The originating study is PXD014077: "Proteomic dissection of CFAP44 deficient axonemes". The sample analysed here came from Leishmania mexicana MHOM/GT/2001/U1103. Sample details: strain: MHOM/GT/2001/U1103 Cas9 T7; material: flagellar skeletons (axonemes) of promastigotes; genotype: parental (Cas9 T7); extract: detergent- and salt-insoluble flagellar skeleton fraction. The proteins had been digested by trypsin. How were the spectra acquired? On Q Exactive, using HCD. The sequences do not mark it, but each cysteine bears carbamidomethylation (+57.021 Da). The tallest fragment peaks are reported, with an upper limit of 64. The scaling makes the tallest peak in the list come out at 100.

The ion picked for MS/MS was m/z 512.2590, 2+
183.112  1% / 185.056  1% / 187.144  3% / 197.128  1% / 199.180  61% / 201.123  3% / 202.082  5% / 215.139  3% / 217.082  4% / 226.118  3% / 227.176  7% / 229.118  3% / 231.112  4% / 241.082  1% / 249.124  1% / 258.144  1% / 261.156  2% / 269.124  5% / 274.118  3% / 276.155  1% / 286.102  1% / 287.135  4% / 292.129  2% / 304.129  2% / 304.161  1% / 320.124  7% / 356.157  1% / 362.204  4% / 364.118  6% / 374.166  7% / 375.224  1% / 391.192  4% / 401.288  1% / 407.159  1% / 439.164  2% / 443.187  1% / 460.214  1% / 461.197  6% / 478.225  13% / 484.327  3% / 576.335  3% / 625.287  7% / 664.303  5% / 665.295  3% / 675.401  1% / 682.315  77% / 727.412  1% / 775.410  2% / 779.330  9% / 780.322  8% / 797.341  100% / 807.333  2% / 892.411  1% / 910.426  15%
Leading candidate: LIDGFSSER [secure]
Modified residues: none
Calculated mass: 1022.5033 Da
Bond coverage: 6 of 8
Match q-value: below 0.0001
Order taken from the database: G4-F5, E8-R9
Matched peaks:
304.161	y2
391.192	y3
478.225	y4
682.315	y6
797.341	y7
910.426	y8
227.176	b2
287.135	y2-NH3
374.166	y3-NH3
460.214	y4-H2O
461.197	y4-NH3
664.303	y6-H2O
665.295	y6-NH3
779.330	y7-H2O
780.322	y7-NH3
892.411	y8-H2O
199.180	a2
201.123	int ID-CO
217.082	int SE
229.118	int ID
274.118	int GFS-H2O
292.129	int GFS
320.124	int DGF